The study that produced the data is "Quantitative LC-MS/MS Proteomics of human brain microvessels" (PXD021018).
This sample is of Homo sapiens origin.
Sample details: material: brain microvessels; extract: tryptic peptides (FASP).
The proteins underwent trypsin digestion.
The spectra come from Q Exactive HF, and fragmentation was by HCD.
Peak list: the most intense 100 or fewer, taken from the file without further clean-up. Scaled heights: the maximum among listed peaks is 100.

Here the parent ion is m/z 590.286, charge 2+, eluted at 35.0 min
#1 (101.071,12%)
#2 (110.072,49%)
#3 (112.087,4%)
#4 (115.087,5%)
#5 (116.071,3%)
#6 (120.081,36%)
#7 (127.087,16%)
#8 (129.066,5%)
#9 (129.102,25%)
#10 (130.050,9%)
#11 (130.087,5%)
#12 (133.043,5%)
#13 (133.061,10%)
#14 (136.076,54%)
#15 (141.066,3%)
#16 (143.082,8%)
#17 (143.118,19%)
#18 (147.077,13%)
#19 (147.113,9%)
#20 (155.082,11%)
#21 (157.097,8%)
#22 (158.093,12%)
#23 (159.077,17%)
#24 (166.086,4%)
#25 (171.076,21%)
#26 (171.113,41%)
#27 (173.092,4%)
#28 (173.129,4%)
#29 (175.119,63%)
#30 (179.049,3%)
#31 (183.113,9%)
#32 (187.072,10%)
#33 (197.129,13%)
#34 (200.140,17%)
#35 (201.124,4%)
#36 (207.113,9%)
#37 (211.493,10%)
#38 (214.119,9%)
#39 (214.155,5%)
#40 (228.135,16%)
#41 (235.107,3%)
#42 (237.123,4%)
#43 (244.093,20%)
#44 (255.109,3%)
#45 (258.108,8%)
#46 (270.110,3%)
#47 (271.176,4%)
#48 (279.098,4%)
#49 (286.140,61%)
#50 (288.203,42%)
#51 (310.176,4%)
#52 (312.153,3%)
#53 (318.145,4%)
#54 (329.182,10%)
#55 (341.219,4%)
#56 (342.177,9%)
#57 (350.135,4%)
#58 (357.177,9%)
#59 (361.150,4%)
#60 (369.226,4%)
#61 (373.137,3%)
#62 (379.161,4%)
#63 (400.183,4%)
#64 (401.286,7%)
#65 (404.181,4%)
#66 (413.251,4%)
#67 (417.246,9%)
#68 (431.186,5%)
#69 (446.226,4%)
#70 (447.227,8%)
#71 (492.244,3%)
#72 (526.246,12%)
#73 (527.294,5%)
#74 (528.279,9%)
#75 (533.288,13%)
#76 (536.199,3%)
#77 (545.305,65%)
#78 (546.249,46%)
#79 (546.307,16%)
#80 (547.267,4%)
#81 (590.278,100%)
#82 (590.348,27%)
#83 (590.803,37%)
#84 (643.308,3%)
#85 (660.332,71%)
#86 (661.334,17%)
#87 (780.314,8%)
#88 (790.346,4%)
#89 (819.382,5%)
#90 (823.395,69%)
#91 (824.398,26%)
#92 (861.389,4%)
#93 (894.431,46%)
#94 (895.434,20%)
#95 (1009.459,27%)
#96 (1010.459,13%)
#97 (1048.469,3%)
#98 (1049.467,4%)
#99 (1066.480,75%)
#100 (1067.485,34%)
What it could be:
  LGDAYDQEIR - very high, 99%
Monoisotopic mass: 1178.5568 Da | Intensity explained: 58% | Cleavages seen: 9 of 9 | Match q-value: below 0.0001 | Protein match: Neurofilament medium polypeptide (NEFM, P07197) | Species: Homo sapiens | Precursor neutral mass: 1178.557 Da
Fragment annotation:
mz,ion
101.071,Imm-Q
112.087,Imm-R-NH3
136.076,Imm-Y
143.118,a2
158.093,y1-NH3
159.077,int(DA-CO)
171.113,b2
175.119,y1
187.072,int(DA)
207.113,int(AY-CO)
235.107,int(AY)
244.093,int(DQ)
258.108,int(QE)
271.176,y2-NH3
279.098,int(YD)
286.140,b3
288.203,y2
329.182,a4
350.135,int(DAY)
357.177,b4
373.137,int(DQE)
417.246,y3
527.294,y4-H2O
528.279,y4-NH3
536.199,int(YDQE)
545.305,y4
546.307,y4+i
643.308,y5-NH3
660.332,y5
661.334,y5+i
823.395,y6
824.398,y6+i
894.431,y7
895.434,y7+i
1009.459,y8
1010.459,y8+i
1048.469,y9-H2O
1049.467,y9-H2O+i
1066.480,y9
1067.485,y9+i